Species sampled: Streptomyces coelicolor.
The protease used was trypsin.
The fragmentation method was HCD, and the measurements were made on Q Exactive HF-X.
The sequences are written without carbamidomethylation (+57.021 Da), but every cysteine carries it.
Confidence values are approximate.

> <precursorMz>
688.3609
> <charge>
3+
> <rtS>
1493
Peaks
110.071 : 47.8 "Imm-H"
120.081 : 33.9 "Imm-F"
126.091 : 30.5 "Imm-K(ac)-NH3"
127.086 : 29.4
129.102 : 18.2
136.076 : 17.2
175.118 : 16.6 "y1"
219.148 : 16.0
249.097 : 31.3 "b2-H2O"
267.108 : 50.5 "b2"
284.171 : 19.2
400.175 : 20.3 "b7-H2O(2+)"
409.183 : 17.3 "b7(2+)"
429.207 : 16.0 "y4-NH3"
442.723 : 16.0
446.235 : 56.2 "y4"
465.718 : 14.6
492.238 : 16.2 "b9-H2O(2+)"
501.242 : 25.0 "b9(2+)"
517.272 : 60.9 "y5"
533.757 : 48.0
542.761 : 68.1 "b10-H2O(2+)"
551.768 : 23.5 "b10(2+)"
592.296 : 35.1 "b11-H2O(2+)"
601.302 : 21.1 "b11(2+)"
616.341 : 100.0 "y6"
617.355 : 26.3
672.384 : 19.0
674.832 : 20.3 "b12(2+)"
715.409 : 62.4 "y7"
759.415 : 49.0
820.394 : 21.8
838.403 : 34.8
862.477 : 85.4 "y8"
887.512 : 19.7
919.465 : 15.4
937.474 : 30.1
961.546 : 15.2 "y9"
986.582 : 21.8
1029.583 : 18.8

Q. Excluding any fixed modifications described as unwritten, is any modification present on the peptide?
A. Yes. Present: acetylation on K5.

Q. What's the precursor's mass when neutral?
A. (m/z − 1.00728) × 3 = 2062.061 Da.

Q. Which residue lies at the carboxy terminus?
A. Arginine, R.

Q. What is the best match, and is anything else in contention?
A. EHADK(ac)HGLATVFVVAPSSR
Posterior probability: 0.99
Other contenders: none in contention